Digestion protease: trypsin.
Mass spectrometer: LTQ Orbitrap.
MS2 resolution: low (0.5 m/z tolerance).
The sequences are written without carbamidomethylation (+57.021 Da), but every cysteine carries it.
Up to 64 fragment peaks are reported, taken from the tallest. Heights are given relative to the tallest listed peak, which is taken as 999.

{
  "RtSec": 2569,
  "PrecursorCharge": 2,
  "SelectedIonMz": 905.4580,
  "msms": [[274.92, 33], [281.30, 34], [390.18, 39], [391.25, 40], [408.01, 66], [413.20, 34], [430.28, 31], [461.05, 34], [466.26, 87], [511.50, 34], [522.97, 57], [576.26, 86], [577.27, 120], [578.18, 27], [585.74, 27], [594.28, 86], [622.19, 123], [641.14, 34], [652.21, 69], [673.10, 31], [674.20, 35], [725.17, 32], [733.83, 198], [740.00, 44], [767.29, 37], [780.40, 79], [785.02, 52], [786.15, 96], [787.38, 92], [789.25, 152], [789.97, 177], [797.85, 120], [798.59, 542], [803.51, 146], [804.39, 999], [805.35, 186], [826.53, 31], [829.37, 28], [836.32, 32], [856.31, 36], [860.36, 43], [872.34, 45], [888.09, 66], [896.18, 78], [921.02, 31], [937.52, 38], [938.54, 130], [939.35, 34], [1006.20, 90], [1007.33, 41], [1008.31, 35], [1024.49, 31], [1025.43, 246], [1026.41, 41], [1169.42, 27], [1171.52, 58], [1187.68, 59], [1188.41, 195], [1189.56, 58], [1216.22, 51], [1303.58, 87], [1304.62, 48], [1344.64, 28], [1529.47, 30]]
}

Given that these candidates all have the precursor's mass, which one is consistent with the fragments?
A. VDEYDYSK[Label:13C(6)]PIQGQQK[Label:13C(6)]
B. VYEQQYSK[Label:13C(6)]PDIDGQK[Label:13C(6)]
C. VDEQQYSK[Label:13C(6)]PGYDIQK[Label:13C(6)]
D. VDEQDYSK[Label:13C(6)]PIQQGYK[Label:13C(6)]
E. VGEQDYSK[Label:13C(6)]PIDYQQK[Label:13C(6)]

A, that is, VDEYDYSK[Label:13C(6)]PIQGQQK[Label:13C(6)].

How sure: 99%
Fragment assignments: 281.30: y2, 466.26: y4, 594.28: y5, 804.39: y7, 938.54: y8, 1025.43: y9, 1188.41: y10, 1303.58: y11, 733.83: y12 2+, 798.59: y13 2+, 622.19: b5, 872.34: b7, 1006.20: b8, 1344.64: b11, 1529.47: b13, 391.25: y3-H2O, 576.26: y5-H2O, 577.27: y5-NH3, 1171.52: y10-NH3, 789.25: y13-H2O 2+, 767.29: b6-H2O, 578.18: y5-NH3 13C, 805.35: y7 13C, 939.35: y8 13C, 1007.33: b8 13C, 1026.41: y9 13C, 1189.56: y10 13C, 1304.62: y11 13C